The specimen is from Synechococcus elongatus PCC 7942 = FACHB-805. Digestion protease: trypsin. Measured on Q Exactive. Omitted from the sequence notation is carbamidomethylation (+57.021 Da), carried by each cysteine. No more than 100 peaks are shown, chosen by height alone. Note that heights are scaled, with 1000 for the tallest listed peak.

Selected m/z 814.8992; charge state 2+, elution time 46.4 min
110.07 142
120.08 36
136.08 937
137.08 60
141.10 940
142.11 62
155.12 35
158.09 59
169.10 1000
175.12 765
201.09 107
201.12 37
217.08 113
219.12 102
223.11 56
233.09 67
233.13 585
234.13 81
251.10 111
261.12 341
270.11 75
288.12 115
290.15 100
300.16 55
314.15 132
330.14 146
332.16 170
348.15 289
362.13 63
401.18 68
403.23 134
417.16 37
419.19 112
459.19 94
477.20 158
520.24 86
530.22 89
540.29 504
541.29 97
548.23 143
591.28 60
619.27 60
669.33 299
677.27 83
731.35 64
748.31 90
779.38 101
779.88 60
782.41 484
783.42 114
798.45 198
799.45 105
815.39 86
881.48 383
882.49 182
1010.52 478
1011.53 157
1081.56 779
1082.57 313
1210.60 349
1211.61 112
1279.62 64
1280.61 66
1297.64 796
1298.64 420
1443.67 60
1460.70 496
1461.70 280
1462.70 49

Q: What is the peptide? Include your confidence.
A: APYSEAEVIEHLDR
Estimated probability: 99%

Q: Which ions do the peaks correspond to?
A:
immonium H	110.07
immonium Y	136.08
immonium Y iso1	137.08
a2	141.10
a2 iso1	142.11
y1-NH3	158.09
b2	169.10
y1	175.12
int. EA	201.09
int. SE	217.08
int. YS-CO	223.11
int. YS-H2O	233.09
int. PY-CO	233.13
int. PY-CO iso1	234.13
int. YS	251.10
int. PY	261.12
int. SEA-H2O	270.11
int. SEA	288.12
y2	290.15
int. AEV	300.16
b3-H2O	314.15
int. PYS-H2O	330.14
b3	332.16
int. PYS	348.15
b4-H2O	401.18
y3	403.23
int. SEAE	417.16
b4	419.19
int. PYSE	477.20
a5	520.24
b5-H2O	530.22
y4	540.29
y4 iso1	541.29
b5	548.23
a6	591.28
b6	619.27
y5	669.33
int. PYSEAE	677.27
b7	748.31
y13++	779.38
y13++ iso1	779.88
y6	782.41
y6 iso1	783.42
y7	881.48
y7 iso1	882.49
y8	1010.52
y8 iso1	1011.53
y9	1081.56
y9 iso1	1082.57
y10	1210.60
y10 iso1	1211.61
y11-H2O	1279.62
y11-NH3	1280.61
y11	1297.64
y11 iso1	1298.64
y12-NH3	1443.67
y12	1460.70
y12 iso1	1461.70
y12 iso2	1462.70

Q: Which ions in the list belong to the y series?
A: y1, y2, y3, y4, y5, y6, y7, y8, y9, y10, y11, y12 and y13.

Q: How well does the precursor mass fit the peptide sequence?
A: -0.2 ppm, based on a calculated m/z of 814.8994.